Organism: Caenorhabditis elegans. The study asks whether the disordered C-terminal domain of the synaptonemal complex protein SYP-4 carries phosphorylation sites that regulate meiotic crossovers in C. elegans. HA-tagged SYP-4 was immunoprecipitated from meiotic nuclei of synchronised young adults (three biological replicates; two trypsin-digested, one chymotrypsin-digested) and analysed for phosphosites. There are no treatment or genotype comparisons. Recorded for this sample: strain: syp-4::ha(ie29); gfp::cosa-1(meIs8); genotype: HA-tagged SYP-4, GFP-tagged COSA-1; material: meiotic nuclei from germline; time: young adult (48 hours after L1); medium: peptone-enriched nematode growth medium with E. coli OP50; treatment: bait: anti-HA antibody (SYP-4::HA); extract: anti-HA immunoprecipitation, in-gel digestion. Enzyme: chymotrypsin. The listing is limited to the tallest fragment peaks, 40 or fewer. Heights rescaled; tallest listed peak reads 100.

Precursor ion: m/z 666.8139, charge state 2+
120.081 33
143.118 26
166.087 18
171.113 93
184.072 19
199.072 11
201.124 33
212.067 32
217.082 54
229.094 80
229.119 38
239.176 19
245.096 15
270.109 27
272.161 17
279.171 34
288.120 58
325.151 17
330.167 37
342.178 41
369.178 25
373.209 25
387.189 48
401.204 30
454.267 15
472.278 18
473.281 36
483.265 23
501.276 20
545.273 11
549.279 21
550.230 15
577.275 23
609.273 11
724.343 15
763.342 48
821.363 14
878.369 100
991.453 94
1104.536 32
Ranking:
1. NNLIDNVRDEM | 99%
Mods: none
Elemental formula: C53H89N17O21S
Theoretical neutral mass: 1331.6140 Da
Error: -0.5 ppm
Intensity explained: 35%
Cleavages seen: 6 of 10
Termini: one end was not made by the enzyme
Order taken from the database: R8-M11
Fragment matches:
550.230  y4
325.151  y5^2
763.342  y6
878.369  y7
991.453  y8
1104.536  y9
229.094  b2
342.178  b3
212.067  b2-NH3